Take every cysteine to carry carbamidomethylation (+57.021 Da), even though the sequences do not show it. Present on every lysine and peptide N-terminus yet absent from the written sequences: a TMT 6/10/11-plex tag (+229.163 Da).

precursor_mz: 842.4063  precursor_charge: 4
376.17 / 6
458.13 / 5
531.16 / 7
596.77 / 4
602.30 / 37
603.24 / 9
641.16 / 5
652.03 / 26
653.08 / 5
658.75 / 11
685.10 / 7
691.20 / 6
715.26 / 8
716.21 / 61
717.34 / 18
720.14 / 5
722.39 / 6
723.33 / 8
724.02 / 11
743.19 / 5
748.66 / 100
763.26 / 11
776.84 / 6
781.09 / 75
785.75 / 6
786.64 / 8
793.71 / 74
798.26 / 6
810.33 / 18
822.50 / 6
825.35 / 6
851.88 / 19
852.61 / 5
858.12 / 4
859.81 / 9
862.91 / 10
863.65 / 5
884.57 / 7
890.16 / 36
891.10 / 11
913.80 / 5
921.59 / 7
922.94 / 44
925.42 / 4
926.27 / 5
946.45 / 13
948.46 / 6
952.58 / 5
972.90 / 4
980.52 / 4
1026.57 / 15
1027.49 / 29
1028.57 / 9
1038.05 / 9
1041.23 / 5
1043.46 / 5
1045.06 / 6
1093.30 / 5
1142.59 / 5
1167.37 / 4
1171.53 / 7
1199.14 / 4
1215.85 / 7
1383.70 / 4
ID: EGDS[Phospho]EKESEKS[Phospho]DGDPIVDPEK
Assignment confidence: 0.45
Next best: EGDSEKES[Phospho]EKS[Phospho]DGDPIVDPEK (0.30); EGDS[Phospho]EKES[Phospho]EKSDGDPIVDPEK (0.25)
From protein: SWI/SNF complex subunit SMARCC2 (SMARCC2, Q8TAQ2) | Protein positions: 803-823
Ions assigned for the first candidate:
  376.17 y1
  602.30 y3
  1026.57 y7
  946.45 y18^3+
  531.16 b3
  724.02 b12^3+
  652.03 b8-H3PO4^2+
  716.21 b9-H3PO4^2+
  748.66 b14-H3PO4^3+
  781.09 b14^3+ or b15-H3PO4^3+
  1027.49 y14^2+ or b11^2+
  603.24 y3 isotope

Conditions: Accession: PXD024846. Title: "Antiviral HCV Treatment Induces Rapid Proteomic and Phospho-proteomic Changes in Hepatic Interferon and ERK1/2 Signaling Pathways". The material is from Homo sapiens. Sample conditions: material: liver biopsy; clinical group: chronic hepatitis C virus infection; treatment: before and after direct-acting antiviral therapy mixed in TMT plex. Run on Orbitrap Fusion. MS2 resolution: low (0.5 m/z tolerance).